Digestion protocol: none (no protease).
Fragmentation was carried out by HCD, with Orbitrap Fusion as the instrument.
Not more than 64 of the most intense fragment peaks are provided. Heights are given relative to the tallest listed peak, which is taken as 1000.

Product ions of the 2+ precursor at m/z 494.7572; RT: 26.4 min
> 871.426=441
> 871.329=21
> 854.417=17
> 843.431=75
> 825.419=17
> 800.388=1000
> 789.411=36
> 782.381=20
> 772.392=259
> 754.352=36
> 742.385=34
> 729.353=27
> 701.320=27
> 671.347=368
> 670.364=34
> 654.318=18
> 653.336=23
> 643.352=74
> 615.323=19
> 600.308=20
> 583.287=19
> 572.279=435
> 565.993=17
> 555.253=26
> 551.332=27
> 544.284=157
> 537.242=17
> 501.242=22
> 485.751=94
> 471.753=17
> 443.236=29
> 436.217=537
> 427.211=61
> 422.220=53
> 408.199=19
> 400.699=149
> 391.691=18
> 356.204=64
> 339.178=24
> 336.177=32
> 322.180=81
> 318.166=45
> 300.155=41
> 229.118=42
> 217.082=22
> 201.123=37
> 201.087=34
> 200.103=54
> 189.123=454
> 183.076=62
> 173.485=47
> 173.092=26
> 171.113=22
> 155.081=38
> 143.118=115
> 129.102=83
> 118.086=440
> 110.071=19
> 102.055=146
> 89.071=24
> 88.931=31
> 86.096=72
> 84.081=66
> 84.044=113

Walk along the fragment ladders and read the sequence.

The precursor appears at m/z 494.7572 with charge 2+; its neutral mass is 987.500 Da.

y series from the C-terminal end, starting value H2O + H+ (19.018):
y1 118.086: +99.068 = V
y2 189.123: +71.037 = A
y3 318.166: +129.043 = E
y? 789.411: +471.245 = a stretch of undetermined residues
Remainder from the last y ion to MH+: 199.10 = a gap, perhaps A + Q

b ladder (N-terminus first), start = proton (1.007):
b2 200.103: +199.096 = a gap, perhaps A + Q
b3 356.204: +156.101 = R
b4 443.236: +87.032 = S
b5 572.279: +129.043 = E
b6 671.347: +99.068 = V
b7 800.388: +129.041 = E
b8 871.426: +71.038 = A
How far from the last b ion to MH+ minus water? 99.07 = V

Reading, N- to C-terminus: [gap 199.096]RSEVEAV (unresolved stretches are given as masses).

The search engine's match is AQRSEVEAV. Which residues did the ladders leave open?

199.096 Da is AQ, whose residues add up to 199.096.
The peptide's calculated mass is 987.499 Da.

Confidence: 0.99
Annotation: b_7 (800.388) | b_8(2+) (436.217) | y_2 (189.123) | b_8 (871.426) | y_1 (118.086) | b_5 (572.279) | b_6 (671.347) | a_7 (772.392) | a_5 (544.284) | b_7(2+) (400.699) | Imm-E (102.055) | Imm-E-18 (84.044) | p-18(2+) (485.751) | a_8 (843.431) | a_6 (643.352) | b_3 (356.204) | b_2-17 (183.076) | b_8-18(2+) (427.211) | b_2 (200.103) | y_3 (318.166) | int(EV) (229.118) | y_3-18 (300.155) | int(EV-28) (201.123) | y_7 (789.411) | int(EA) (201.087) | b_6(2+) (336.177) | b_4 (443.236) | b_5-17 (555.253) | int(EA-28) (173.092) | b_3-17 (339.178) | b_6-18 (653.336) | int(QRSE) (501.242) | y_2-18 (171.113) | int(SE) (217.082) | b_7-18 (782.381) | b_6-17 (654.318) | b_7-18(2+) (391.691)